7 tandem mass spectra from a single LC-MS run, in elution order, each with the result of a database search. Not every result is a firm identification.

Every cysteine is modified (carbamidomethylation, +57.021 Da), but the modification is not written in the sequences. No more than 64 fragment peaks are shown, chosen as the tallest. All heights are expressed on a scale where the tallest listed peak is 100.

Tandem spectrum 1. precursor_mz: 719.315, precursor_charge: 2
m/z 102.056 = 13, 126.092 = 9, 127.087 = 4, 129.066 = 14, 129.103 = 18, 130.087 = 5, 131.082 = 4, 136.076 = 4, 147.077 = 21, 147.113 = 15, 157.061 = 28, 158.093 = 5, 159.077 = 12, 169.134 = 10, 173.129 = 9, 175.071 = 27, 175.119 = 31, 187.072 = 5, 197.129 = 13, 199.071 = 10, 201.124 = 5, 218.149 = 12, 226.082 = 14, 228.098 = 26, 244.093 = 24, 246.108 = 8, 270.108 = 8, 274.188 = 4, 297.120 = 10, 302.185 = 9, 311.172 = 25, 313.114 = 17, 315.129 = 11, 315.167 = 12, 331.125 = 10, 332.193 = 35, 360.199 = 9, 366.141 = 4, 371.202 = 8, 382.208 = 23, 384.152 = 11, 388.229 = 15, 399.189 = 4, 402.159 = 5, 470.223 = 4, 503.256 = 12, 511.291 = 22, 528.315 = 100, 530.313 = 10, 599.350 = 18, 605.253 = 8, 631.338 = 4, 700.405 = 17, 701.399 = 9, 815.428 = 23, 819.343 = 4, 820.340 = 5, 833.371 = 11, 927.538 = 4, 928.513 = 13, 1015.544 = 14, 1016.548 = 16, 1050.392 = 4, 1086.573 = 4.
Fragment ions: y1 = 175.119 | y2 = 274.188 | y3 = 388.229 | y4 = 503.256 | y8 = 833.371 | b2 = 129.066 | b6 = 605.253 | b9 = 820.340 | b11 = 1050.392 | y1-NH3 = 158.093 | y3-NH3 = 371.202
Candidates, best first:
1. GALPEDSAGDDNVR and a sodium ion in place of a proton (+21.982 Da), position not fixed by the fragments - 40%

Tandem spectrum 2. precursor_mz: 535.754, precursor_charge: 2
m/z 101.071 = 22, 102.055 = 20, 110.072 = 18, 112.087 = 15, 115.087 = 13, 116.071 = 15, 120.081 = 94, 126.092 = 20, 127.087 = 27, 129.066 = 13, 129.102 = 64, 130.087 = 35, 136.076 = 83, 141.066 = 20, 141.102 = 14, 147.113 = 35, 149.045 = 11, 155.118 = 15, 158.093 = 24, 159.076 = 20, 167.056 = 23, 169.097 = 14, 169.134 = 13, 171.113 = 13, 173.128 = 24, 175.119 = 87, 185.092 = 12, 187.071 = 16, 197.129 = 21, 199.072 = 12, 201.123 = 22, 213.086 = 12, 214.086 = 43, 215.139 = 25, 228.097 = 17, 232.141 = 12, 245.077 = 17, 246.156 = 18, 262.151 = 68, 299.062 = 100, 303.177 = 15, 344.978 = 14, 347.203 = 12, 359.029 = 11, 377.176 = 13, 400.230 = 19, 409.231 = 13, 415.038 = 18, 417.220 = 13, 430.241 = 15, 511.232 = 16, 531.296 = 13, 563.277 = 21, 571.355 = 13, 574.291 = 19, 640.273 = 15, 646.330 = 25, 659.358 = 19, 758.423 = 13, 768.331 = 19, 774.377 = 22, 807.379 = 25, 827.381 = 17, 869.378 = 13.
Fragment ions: y1 = 147.113 | y4 = 511.232 | y5 = 640.273 | y7 = 768.331 | y8 = 869.378 | b2 = 201.123 | y1-H2O = 129.102 | y1-NH3 = 130.087 | a2 = 173.128 | E immonium = 102.055 | F immonium = 120.081
Candidates, best first:
1. LSTGAEGCFK selected as M+1 - 80%

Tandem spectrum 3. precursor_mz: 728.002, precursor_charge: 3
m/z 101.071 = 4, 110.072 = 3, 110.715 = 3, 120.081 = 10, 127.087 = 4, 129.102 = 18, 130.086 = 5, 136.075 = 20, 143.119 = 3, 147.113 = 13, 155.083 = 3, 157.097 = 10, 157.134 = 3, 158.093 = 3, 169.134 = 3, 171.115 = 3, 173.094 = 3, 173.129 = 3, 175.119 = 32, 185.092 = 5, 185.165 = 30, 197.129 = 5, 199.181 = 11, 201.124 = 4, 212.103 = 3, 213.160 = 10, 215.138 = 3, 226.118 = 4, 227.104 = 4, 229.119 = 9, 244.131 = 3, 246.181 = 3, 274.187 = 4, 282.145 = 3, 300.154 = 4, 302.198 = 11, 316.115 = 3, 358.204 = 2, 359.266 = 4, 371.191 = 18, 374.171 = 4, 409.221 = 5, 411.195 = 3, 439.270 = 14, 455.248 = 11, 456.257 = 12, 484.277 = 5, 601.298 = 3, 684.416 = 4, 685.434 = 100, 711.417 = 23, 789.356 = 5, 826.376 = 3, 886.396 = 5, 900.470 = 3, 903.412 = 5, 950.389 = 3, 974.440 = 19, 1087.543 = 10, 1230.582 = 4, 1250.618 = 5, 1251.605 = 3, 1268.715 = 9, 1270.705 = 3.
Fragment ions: y1 = 175.119 | y3 = 409.221 | y7 = 789.356 | y8 = 903.412 | y9 = 974.440 | y10 = 1087.543 | b2 = 213.160 | b17^2+ = 886.396 | y1-NH3 = 158.093 | a2 = 185.165 | internal-DEA = 316.115 | H immonium = 110.072 | Y immonium = 136.075
Candidates, best first:
1. VLTDGEDEAYLANGAHDAYR selected as M+2 - 90%
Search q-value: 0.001
Protein's organism: Phaeodactylum tricornutum

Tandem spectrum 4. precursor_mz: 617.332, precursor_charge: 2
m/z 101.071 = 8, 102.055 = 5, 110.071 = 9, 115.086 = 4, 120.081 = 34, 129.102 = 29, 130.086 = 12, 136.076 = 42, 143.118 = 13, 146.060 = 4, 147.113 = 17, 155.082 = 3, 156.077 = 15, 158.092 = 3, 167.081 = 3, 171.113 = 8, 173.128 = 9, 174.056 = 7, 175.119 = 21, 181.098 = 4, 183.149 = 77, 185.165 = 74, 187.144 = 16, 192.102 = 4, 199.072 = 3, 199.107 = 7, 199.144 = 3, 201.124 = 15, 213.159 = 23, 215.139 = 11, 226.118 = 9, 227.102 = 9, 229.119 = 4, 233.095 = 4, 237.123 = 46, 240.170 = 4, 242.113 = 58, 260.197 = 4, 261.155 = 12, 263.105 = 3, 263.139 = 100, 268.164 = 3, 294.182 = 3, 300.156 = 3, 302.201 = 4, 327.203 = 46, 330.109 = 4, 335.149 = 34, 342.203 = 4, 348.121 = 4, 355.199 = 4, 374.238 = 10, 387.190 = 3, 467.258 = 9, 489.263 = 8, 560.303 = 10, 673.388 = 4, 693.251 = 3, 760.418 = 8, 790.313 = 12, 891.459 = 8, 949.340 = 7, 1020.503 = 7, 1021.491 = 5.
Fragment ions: y1 = 147.113 | y2 = 261.155 | y3 = 374.238 | y4 = 489.263 | y5 = 560.303 | y6 = 673.388 | y7 = 760.418 | y8 = 891.459 | y9 = 1020.503 | b2 = 213.159 | b3 = 342.203 | y1-H2O = 129.102 | y1-NH3 = 130.086 | a2 = 185.165 | internal-LAD = 300.156 | internal-EMS-H2O = 330.109 | internal-EMS = 348.121 | internal-SLAD = 387.190 | E immonium = 102.055
Candidates, best first:
1. VIEMSLADLNK selected as M+1 - 99%
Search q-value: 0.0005
Protein's organism: Phaeodactylum tricornutum

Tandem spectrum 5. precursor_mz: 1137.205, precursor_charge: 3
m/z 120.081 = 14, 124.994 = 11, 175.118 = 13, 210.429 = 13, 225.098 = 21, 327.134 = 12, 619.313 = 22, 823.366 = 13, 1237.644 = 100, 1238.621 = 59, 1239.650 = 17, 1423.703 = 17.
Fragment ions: y1 = 175.118 | y11 = 1237.644 | y11^2+ = 619.313 | y13 = 1423.703 | b2 = 225.098 | F immonium = 120.081
Candidates, best first:
1. SHPDSNM[Oxidation]GALENDFLNQVSVPSDQVHAINTR selected as M+1 - 55%

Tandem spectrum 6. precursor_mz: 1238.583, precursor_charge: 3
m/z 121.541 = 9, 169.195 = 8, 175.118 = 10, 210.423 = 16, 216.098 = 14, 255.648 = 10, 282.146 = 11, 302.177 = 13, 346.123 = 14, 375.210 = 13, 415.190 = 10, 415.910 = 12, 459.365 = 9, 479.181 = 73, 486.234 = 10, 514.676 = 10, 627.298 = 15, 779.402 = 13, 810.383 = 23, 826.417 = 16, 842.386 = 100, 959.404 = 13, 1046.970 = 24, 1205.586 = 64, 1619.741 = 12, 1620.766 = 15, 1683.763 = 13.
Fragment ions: y4 = 479.181 | y8 = 959.404 | y16 = 1683.763 | y16^2+ = 842.386 | y24^2+ = 1205.586 | b3 = 346.123 | y16-CH4SO^2+ = 810.383 | b6-H2O = 627.298 | internal-SQ = 216.098 | internal-PPS = 282.146
Candidates, best first:
1. SEEVTVLEAETDAANASQAIPPSSGTVVTNQHPSEM[Oxidation] selected as M+1 - 55%

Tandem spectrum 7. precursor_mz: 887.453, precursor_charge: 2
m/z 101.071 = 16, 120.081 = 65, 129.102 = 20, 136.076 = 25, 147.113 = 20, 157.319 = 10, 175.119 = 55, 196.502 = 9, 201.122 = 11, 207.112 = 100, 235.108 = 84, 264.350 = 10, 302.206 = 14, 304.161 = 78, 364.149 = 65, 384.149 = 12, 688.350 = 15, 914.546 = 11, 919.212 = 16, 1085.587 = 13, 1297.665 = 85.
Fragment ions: y1 = 175.119 | y2 = 304.161 | y6 = 688.350 | y8 = 914.546 | y10 = 1085.587 | y12 = 1297.665 | b2 = 235.108 | b3 = 364.149 | a2 = 207.112 | internal-PDGN = 384.149 | F immonium = 120.081
Candidates, best first:
1. SFELPDGNIIVIGN[Deamidated]ER - 98%
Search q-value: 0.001

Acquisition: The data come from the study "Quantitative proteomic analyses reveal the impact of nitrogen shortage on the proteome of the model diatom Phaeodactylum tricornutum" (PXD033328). The origin of the sample is Phaeodactylum tricornutum. Recorded for this sample: strain: Pt1 CCMP2561; material: cells; time: 7 days. Protease: trypsin. Mass spectrometer: Q Exactive HF. Fragmentation method: HCD.